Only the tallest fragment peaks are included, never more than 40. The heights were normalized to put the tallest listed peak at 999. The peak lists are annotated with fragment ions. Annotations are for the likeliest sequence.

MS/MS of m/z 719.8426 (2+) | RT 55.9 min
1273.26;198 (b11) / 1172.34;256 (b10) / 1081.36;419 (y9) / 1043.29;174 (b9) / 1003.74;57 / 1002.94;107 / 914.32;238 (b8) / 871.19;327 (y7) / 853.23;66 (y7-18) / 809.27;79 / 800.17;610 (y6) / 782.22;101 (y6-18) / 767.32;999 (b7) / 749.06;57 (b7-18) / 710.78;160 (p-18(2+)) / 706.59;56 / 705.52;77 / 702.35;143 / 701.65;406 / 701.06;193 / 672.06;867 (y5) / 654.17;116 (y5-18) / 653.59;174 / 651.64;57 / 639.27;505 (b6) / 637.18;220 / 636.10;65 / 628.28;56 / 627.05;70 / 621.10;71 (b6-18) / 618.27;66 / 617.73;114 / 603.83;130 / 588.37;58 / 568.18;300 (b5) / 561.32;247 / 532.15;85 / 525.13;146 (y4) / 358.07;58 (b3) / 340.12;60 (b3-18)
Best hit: ELDPLAQFEETF
Confidence: confident, 99%
Precursor error: +3.0 ppm | Bonds covered: 8 of 11 | Protein: XerC/D-like integrase (VNG_0209H, Q9HSI7) | Species: Halobacterium salinarum | Measured neutral mass: 1437.671 Da | Termini: one end was not made by the enzyme

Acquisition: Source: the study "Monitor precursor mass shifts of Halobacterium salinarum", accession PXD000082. Species listed for the study: Halobacterium salinarum and Homo sapiens. Conditions of this sample: strain: NRC-1; material: gas vesicle-depleted cell lysate; medium: complex Halobacterium medium with trace metals (CM+). Enzyme: trypsin. The mass spectrometer used was LTQ Orbitrap, with CID as the fragmentation method. The fragment scans are low resolution (about ±0.5 m/z).